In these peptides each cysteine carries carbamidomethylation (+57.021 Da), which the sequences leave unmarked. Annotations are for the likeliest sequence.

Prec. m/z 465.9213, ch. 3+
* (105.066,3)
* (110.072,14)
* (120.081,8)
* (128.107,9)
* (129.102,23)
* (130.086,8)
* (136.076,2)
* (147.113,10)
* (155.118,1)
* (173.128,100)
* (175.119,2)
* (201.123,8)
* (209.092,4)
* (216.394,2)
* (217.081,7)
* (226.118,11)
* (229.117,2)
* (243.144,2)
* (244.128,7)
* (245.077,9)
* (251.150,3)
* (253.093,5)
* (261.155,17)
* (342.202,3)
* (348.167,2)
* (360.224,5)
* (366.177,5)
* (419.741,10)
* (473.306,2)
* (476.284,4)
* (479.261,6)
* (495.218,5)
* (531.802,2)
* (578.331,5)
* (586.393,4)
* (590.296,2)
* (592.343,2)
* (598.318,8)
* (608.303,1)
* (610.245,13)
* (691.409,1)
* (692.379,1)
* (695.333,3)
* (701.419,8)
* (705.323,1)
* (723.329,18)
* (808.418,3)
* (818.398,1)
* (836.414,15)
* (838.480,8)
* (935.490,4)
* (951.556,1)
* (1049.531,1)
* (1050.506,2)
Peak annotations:
mz,ion
110.072,imm. H
129.102,y1-18
130.086,y1-17
147.113,y1
173.128,a2
201.123,b2
217.081,int(DE-28)
229.117,int(ID)
243.144,y2-18
244.128,y2-17
245.077,int(DE)
251.150,int(LH)
253.093,int(HD)
261.155,y2
342.202,y6-18^2
348.167,b6^2
360.224,y3
366.177,int(LHD)
419.741,y7^2
473.306,y4
476.284,y8^2
479.261,int(LHDL)
495.218,int(DELH)
531.802,y9-18^2
586.393,y5
598.318,y10^2
695.333,b6
701.419,y6
838.480,y7
951.556,y8
Top candidate: SIDELHDLLVNK, very high
PTMs: none
Elemental formula: C61H102N16O21
Monoisotopic mass: 1394.7405 Da
Precursor error: +1.1 ppm
Intensity explained: 72%
Backbone bonds with an ion: 9 of 11
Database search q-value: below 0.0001
Protein: Glutamyl-tRNA(Gln) amidotransferase subunit A (gatA, Q8DSG5)
Order not shown by the fragments: S1-I2, D3-E4

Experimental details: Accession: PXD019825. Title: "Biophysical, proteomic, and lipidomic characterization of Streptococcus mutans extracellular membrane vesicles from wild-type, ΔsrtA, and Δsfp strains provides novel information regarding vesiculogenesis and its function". The biological material was derived from Streptococcus mutans serotype C. Conditions of this sample: material: cytoplasmic membrane; medium: Terleckyj defined medium; genotype: srtA deletion. Digestion protease: trypsin. The spectra were recorded on Q Exactive HF.